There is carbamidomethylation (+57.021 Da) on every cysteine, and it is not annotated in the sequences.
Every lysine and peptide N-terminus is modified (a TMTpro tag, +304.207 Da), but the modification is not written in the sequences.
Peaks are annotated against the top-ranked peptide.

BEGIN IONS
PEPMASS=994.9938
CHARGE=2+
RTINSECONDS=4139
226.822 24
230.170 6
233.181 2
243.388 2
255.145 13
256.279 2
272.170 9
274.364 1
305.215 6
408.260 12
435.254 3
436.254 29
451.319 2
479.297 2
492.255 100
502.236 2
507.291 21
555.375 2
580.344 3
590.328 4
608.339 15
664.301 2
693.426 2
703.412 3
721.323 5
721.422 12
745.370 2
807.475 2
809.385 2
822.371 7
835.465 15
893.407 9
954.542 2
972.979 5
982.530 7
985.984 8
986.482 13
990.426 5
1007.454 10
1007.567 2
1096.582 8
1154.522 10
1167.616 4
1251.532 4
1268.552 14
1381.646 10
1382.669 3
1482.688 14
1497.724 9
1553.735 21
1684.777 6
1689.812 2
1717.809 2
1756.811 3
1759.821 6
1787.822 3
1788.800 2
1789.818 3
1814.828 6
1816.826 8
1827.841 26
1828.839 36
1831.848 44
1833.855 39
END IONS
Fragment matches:
m/z 272.170: y_2 +PR
m/z 492.255: y_4 +GY
m/z 664.301: y_6 +GD
m/z 721.323: y_7 +G
m/z 822.371: y_8 +T
m/z 893.407: y_9 +A
m/z 1007.454: y_10 +N
m/z 1154.522: y_11 +F
m/z 1268.552: y_12 +N
m/z 1381.646: y_13 +L
m/z 1482.688: y_14 +T
m/z 1553.735: y_15 +A
m/z 436.254: b_1 +M
m/z 507.291: b_2 +A
m/z 608.339: b_3 +T
m/z 721.422: b_4 +L
m/z 835.465: b_5 +N
m/z 982.530: b_6 +F
m/z 1096.582: b_7 +N
m/z 1167.616: b_8 +A
m/z 1497.724: b_12
m/z 1717.809: b_14 +GY
m/z 255.145: y_2-NH3
m/z 990.426: y_10-NH3
m/z 1251.532: y_12-NH3
m/z 590.328: b_3-H2O
m/z 703.412: b_4-H2O
m/z 408.260: a_1
m/z 479.297: a_2
m/z 580.344: a_3
m/z 693.426: a_4
m/z 954.542: a_6
m/z 1689.812: a_14
m/z 985.984: prec-H2O++
m/z 986.482: prec-NH3++
m/z 305.215: whole tag
Putative peptide: MATLNFNATGGDGYPR
ID confidence: near certain, 99%
Mods: only the fixed ones
Molecular formula: C80[13C]7H134N22[15N]2O27S
Theoretical neutral mass: 1987.9747 Da
Error: -0.8 ppm
Intensity explained: 63%
Bonds covered: 12 of 15
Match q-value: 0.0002
Observed mass: 1987.973 Da
Order not shown by the fragments: G11-D12, G13-Y14, P15-R16

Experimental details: Digestion was done with trypsin. Mass spectrometer used: Orbitrap Fusion Lumos.